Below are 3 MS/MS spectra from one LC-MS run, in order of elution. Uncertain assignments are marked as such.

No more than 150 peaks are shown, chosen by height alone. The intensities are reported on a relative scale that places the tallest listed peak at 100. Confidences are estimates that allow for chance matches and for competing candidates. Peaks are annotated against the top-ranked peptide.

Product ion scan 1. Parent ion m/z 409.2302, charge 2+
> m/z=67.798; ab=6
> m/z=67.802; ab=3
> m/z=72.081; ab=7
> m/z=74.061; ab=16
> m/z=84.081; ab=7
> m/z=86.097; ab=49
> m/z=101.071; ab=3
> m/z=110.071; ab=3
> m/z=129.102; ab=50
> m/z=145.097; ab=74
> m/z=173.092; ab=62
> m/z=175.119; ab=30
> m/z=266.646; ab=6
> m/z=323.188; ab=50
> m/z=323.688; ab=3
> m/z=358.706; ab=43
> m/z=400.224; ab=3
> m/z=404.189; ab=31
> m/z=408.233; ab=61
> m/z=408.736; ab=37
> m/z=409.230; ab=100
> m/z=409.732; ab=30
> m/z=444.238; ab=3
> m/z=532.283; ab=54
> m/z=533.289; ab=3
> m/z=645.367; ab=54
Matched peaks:
m/z 409.23: precursor²⁺
m/z 145.10: a2
m/z 173.09: b2
m/z 645.37: y5
m/z 532.28: y4
m/z 323.19: y5²⁺
m/z 86.10: L/I immonium
m/z 358.71: y6²⁺
m/z 404.19: y3
m/z 409.73: precursor²⁺ iso1
m/z 175.12: y1
m/z 74.06: a1
m/z 84.08: K-NH3 immonium
m/z 266.65: y4²⁺
m/z 400.22: precursor-H2O²⁺
m/z 323.69: y5²⁺ iso1
m/z 533.29: y4 iso1
Best candidate: TALKNDR, 0.85
Monoisotopic mass: 816.4454 Da
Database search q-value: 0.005
Observed mass: 816.446 Da

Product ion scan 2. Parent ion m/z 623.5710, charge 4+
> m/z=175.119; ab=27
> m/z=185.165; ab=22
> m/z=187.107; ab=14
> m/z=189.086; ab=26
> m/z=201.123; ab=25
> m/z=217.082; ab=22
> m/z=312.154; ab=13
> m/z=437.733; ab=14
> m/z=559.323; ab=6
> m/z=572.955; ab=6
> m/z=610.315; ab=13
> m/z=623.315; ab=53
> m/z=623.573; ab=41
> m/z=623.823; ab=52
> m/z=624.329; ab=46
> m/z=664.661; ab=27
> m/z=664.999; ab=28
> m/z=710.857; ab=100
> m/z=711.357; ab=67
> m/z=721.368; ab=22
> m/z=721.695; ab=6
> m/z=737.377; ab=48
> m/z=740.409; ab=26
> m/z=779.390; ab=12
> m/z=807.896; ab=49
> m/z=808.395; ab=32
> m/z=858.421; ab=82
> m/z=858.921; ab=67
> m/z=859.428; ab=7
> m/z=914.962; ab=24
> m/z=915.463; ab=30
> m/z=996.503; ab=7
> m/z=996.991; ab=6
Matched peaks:
m/z 710.86: y11²⁺
m/z 858.42: y14²⁺
m/z 858.92: y14²⁺ iso1
m/z 711.36: y11²⁺ iso1
m/z 807.90: y13²⁺
m/z 808.40: y13²⁺ iso1
m/z 915.46: y15²⁺ iso1
m/z 665.00: y16³⁺ iso1
m/z 175.12: y1
m/z 664.66: y16³⁺
m/z 189.09: a2
m/z 914.96: y15²⁺
m/z 217.08: b2
m/z 721.37: y18³⁺
m/z 610.32: y15³⁺
m/z 312.15: b3-H2O
m/z 779.39: y12²⁺
m/z 859.43: y14²⁺ iso2
m/z 996.50: y16²⁺
Best candidate: DTLGLYLTGHPIDEYETEIRR, 0.90
Monoisotopic mass: 2490.2391 Da
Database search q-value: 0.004
Observed mass: 2490.255 Da

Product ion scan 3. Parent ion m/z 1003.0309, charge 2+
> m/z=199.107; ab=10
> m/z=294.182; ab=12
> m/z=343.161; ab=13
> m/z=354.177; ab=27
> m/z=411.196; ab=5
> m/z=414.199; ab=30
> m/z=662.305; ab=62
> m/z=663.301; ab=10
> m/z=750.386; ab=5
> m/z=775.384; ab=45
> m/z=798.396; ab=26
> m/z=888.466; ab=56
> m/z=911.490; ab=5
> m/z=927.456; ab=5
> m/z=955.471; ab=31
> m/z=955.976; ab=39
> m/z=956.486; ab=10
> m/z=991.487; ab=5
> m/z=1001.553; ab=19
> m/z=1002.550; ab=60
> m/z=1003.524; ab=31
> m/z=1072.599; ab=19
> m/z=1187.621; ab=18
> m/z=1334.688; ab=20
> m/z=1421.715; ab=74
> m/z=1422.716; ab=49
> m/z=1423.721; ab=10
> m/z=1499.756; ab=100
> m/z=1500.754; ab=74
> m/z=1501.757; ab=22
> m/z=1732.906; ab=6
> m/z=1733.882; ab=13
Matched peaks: none made
Best candidate: unassigned
Observed mass: 2004.047 Da

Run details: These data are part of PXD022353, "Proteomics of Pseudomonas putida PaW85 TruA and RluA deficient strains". Material from Pseudomonas putida KT2440 was analysed. Experimental condition: strain: PaW85 (KT2440 isogenic); material: whole cells; genotype: rluA deletion; medium: M9 glucose + casamino acids; time: mid-log phase. Protease used: trypsin. Note that the instrument was LTQ Orbitrap XL.